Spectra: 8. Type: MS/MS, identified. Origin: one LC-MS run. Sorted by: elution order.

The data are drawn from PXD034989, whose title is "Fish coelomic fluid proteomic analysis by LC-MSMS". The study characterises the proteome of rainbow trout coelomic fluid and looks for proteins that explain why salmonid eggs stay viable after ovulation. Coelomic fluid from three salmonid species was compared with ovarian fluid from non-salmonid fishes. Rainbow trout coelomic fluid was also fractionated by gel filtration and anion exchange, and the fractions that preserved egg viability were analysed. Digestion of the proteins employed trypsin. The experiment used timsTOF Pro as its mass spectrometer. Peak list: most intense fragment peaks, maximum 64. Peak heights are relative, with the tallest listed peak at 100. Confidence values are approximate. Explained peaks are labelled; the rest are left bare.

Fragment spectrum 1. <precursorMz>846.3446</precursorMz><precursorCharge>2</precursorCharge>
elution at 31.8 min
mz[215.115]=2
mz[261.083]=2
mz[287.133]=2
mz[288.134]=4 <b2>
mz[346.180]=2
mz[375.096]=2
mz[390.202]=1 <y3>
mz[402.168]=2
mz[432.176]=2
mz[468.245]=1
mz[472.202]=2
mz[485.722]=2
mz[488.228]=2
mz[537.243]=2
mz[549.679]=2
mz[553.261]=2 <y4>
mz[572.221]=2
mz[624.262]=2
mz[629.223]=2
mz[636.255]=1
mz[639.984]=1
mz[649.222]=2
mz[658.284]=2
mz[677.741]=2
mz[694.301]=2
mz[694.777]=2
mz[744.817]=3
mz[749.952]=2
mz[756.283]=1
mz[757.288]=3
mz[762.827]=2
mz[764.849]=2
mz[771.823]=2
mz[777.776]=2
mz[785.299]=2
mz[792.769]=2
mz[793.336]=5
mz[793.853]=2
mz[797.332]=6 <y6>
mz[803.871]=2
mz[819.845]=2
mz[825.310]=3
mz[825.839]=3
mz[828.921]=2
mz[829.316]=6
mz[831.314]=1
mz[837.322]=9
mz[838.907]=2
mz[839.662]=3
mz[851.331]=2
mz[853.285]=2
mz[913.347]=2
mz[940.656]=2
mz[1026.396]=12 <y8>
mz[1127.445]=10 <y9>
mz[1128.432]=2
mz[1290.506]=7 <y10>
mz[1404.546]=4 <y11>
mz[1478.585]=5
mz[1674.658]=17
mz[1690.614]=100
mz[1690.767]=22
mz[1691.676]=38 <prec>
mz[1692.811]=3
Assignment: WTNYTNDEDYDQK
Estimated probability: 0.90
Modifications: none
Intensity explained: 24%
Order taken from the database: W1-T2, N6-D7, E8-D9, D11-K13

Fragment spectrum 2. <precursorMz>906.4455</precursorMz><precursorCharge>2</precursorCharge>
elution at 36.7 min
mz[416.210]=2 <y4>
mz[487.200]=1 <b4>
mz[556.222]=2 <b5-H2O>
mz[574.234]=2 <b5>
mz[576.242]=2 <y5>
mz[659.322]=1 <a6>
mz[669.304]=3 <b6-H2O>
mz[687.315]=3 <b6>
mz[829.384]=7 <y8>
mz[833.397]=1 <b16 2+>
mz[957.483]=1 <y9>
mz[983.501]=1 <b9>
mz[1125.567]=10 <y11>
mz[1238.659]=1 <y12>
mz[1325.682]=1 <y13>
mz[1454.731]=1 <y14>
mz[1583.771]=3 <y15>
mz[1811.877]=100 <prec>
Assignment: LDEESLPAKPGVC(cam)PDGK
Estimated probability: 0.99
Modifications: carbamidomethylation on C13
Intensity explained: 100%
Order taken from the database: L1-D2, P7-A8, P10-V12, P14-G16

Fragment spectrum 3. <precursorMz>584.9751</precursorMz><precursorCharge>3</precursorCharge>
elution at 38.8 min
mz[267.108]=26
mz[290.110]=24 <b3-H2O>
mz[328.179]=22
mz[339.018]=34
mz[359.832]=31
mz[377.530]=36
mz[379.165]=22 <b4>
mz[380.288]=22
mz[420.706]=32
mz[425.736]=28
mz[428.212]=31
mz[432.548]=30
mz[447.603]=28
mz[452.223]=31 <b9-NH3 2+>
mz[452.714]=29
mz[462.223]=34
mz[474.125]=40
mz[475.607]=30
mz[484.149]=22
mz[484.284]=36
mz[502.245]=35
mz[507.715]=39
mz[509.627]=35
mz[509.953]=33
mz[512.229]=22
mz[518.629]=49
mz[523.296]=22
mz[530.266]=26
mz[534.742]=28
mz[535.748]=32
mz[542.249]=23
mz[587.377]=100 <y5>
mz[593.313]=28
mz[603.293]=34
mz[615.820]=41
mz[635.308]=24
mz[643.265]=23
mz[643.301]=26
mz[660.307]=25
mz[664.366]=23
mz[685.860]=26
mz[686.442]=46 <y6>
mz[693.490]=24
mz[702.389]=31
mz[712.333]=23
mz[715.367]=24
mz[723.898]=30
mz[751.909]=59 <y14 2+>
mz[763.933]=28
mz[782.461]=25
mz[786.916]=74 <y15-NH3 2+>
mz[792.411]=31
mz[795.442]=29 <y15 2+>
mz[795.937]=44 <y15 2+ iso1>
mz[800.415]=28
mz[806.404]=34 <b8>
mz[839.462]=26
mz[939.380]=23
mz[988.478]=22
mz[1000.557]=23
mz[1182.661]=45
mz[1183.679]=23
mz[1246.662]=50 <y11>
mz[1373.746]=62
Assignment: YSGAKPTTNM(ox)VIVDIK
Estimated probability: 0.90
Modifications: oxidation on M10
Intensity explained: 25%
Order taken from the database: G3-A4, P6-T8, N9-M10, I12-K16

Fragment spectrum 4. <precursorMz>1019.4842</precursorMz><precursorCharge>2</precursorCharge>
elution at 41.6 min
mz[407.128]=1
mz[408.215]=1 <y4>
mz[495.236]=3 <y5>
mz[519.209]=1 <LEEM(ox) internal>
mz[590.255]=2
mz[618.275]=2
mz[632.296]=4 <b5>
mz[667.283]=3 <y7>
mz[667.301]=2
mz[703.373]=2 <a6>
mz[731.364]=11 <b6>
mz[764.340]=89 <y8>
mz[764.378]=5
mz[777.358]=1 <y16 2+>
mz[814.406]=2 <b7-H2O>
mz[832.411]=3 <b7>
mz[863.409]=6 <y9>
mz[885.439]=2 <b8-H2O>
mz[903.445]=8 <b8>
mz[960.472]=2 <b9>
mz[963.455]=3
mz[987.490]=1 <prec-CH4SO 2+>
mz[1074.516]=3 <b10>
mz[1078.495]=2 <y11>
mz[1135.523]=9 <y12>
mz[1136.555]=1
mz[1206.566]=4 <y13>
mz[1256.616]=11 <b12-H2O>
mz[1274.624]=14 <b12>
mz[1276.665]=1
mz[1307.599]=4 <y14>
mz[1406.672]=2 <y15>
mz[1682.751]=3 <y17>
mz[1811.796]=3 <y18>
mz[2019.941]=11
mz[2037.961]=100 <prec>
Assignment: ILEEM(ox)VTAGNTVPGDSSSSK
Estimated probability: 0.99
Modifications: oxidation on M5
Intensity explained: 91%
Order taken from the database: G14-D15, S17-K20

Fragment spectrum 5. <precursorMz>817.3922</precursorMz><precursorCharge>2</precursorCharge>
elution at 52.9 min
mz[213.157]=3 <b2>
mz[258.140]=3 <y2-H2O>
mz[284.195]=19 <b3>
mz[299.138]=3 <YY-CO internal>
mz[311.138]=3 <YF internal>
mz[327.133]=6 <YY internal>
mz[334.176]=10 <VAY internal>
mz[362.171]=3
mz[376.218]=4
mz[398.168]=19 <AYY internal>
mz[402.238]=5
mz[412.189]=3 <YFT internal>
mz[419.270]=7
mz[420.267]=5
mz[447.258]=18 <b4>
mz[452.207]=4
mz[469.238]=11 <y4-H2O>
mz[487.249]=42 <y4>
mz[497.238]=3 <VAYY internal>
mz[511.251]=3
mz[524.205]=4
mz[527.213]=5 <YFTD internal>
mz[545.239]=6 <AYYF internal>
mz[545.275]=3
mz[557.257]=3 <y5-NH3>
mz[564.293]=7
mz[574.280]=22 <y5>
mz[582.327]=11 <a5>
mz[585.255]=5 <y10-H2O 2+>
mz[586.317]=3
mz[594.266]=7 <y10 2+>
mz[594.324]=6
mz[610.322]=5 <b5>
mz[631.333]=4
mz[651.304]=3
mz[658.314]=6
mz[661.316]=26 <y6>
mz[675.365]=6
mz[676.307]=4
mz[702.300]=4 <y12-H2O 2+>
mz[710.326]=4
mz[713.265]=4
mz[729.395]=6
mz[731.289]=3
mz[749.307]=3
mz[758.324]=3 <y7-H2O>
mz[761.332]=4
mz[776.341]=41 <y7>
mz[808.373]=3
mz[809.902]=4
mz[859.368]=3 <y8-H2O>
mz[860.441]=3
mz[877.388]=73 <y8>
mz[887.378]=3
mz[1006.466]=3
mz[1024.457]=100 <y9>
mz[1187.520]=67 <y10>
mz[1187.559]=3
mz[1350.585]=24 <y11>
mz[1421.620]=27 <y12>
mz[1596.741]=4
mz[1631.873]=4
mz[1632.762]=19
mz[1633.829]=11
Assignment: LVAYYFTDSSPNEK
Estimated probability: 0.99
Modifications: none
Intensity explained: 79%
Order taken from the database: L1-V2, P11-K14

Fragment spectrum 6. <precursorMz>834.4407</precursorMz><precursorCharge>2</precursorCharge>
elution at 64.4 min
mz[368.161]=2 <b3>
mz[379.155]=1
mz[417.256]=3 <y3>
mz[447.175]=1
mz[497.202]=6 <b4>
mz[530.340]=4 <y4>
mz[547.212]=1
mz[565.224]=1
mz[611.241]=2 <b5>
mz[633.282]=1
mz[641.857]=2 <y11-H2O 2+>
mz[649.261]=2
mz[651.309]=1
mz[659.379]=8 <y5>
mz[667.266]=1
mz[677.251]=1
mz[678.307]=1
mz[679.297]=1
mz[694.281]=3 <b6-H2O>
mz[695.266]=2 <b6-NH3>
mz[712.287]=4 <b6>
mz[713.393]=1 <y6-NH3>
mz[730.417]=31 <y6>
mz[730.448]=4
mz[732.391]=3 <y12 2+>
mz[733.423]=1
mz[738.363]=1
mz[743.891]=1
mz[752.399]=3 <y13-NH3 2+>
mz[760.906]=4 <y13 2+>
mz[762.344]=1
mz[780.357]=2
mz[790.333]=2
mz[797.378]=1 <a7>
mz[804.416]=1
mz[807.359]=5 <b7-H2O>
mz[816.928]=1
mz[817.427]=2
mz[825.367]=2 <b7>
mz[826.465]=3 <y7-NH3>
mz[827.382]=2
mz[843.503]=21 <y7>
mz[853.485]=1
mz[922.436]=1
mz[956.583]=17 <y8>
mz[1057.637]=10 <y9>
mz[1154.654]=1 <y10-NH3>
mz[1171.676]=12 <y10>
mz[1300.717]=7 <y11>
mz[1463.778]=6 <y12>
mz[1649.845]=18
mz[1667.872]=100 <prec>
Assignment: FGYENTLIAEINKR
Estimated probability: 0.99
Modifications: none
Intensity explained: 83%
Order taken from the database: N12-R14

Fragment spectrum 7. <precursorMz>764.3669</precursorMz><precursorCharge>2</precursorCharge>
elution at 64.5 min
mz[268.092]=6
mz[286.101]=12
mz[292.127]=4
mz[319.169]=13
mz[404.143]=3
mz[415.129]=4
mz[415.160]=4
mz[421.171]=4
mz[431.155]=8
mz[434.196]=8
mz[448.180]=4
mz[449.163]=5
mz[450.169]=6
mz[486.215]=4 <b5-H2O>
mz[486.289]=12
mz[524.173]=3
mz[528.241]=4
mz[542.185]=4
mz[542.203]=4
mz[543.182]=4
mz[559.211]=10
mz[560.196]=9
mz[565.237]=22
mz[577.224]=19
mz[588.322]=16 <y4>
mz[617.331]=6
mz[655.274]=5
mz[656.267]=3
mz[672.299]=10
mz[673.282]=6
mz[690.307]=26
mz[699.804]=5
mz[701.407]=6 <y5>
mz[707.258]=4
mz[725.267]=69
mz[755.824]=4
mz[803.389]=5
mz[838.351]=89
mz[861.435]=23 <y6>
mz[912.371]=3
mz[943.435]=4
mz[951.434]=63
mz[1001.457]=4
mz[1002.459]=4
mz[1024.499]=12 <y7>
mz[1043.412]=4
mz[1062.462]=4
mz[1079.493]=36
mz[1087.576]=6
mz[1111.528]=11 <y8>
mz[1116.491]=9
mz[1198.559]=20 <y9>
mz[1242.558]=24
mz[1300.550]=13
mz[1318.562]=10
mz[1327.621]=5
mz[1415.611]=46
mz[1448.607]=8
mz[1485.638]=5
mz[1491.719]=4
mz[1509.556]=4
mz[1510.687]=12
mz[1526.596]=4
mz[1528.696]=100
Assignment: ISESSYC(cam)INWIR
Estimated probability: 0.90
Modifications: carbamidomethylation on C7
Intensity explained: 11%
Order taken from the database: I1-E3, N9-R12
Probable second peptide in the scan: LPWDGPDDM(ox)PLEK (2+, m/z 764.85): y4 486.289, b9 1043.412, y11 1318.562, y12 1415.611

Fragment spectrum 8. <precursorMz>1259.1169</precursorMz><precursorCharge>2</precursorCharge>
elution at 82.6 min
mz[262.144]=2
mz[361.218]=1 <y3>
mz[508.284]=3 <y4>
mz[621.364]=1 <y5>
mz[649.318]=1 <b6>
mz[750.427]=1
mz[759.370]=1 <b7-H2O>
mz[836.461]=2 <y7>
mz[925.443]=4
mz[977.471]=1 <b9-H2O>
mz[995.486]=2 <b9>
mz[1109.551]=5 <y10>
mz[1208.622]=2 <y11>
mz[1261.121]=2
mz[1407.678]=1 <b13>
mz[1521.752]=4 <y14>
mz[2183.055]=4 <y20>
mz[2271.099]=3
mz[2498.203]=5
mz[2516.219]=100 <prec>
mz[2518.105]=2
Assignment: FVSISDQFAPTDVGSESQIFVSR at M+1
Estimated probability: 0.90
Modifications: none
Intensity explained: 88%
Order taken from the database: F1-S3, I4-D6, Q7-A9, P10-D12, G14-E16, S17-Q18, V21-R23